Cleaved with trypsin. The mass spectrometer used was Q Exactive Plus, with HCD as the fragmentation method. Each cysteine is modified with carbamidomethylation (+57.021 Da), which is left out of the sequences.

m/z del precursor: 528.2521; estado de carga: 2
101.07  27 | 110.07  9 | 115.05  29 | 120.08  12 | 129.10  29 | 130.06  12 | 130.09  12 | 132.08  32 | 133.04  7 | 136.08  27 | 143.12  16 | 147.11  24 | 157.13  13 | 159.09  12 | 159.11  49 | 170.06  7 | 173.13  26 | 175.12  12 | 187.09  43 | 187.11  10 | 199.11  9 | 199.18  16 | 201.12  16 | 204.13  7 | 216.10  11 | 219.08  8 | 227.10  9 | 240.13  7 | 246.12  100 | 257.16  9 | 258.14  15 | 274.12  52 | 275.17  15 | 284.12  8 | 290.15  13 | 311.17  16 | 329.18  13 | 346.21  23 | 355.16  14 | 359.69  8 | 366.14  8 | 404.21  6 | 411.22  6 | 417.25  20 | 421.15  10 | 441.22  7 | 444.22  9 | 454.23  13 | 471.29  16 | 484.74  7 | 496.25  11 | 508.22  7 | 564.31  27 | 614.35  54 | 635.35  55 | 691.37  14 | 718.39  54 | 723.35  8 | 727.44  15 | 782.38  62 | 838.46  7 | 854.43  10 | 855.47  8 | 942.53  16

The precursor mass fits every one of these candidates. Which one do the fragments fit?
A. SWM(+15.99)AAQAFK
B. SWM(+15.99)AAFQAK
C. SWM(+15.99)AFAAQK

Which one? C, SWM(+15.99)AFAAQK.

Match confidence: almost certain, 99%
Peak identities: 147.11 y1, 275.17 y2, 346.21 y3, 417.25 y4, 564.31 y5, 635.35 y6, 782.38 y7, 484.74 y8++, 274.12 b2, 421.15 b3, 129.10 y1-H2O, 130.09 y1-NH3, 257.16 y2-H2O, 258.14 y2-NH3, 329.18 y3-NH3, 718.39 y7-CH4SO, 246.12 a2, 496.25 prec-CH4SO++, 290.15 internal AFA, 366.14 internal M(+15.99)AF, 101.07 imm(Q), 120.08 imm(F), 159.09 imm(W)
Probably co-isolated: ISQLPLAEGK (2+), giving 201.12 b2, 204.13 y2, 404.21 y4, 614.35 y6, 727.44 y7, 942.53 y9